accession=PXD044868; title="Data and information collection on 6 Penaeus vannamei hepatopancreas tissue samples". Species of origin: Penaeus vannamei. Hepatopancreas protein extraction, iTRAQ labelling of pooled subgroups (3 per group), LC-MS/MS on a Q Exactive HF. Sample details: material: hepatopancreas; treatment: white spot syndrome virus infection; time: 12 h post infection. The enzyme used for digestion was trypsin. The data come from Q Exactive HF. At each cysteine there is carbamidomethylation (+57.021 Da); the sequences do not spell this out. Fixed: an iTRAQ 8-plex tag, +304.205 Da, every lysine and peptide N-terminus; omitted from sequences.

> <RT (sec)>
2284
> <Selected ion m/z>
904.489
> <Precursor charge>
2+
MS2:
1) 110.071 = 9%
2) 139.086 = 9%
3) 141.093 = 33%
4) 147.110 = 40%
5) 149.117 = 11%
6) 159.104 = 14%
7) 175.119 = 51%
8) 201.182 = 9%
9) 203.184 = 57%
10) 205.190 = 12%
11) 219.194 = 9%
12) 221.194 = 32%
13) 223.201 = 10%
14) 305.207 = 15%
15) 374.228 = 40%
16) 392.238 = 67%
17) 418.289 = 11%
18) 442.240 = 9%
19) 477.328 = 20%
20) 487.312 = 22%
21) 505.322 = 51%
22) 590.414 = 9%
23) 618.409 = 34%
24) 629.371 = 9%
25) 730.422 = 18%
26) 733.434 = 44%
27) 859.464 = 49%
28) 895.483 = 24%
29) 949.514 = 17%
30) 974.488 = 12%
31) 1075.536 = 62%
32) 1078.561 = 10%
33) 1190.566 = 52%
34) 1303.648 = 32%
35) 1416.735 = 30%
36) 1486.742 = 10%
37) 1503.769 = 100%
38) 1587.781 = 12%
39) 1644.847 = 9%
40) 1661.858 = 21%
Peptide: SLIDTDETAVNAVR (0.99)
Formula: C69[13C]7H130N21[15N]O28
Share of listed intensity explained: 51%
Backbone bonds with an ion: 9 of 13
From protein: Vitelline membrane outer layer 1-like protein (C7M84_007385, A0A3R7M696)
Measured neutral mass: 1806.963 Da
Termini: one end was not made by the enzyme
What each peak is:
  1075.536 y10
  1190.566 y11
  505.322 b2
  175.119 y1
  859.464 y8
  733.434 b4
  618.409 b3
  1303.648 y12
  1416.735 y13
  895.483 p-18^2+
  487.312 b2-18
  477.328 a2
  730.422 y7
  949.514 b6
  974.488 y9
  1078.561 b7
  590.414 a3
  629.371 y6
  442.240 y4-17